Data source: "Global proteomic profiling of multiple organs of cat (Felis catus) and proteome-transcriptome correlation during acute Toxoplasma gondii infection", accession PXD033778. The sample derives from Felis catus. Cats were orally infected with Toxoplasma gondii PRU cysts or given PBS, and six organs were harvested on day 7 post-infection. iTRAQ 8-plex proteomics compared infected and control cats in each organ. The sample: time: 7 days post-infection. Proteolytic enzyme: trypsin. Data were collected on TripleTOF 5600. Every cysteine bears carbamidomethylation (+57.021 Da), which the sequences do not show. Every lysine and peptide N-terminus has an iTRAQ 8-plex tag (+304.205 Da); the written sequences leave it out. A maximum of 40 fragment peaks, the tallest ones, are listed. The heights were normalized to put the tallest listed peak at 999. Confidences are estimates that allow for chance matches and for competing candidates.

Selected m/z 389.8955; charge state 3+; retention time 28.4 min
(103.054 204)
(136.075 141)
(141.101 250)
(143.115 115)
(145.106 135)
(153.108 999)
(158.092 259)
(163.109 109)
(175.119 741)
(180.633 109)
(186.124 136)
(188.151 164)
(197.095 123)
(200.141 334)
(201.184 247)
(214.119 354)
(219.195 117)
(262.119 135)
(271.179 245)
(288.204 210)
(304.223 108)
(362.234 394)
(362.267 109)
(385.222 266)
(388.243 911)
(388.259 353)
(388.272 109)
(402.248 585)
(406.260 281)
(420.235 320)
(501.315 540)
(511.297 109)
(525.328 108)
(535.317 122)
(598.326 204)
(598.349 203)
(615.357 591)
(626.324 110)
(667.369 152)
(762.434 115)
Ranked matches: {"TFNVNLR": "99%"}
Modified residues: only the fixed ones | Formula: C45[13C]7H86N15[15N]O14 | Calculated mass: 1166.6715 Da | Cleavages seen: 6 of 6 | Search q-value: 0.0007 | Residues whose order the peaks leave open: none
Ion assignments: 175.119 y1 | 615.357 y5 | 402.248 y3 | 501.315 y4 | 214.119 NV internal | 406.260 b1 | 385.222 y3-17 | 158.092 y1-17 | 271.179 y2-17 | 288.204 y2 | 598.326 y5-17 | 667.369 b3 | 186.124 NV-28 internal | 262.119 FN internal | 535.317 b2-18 | 762.434 y6 | 525.328 a2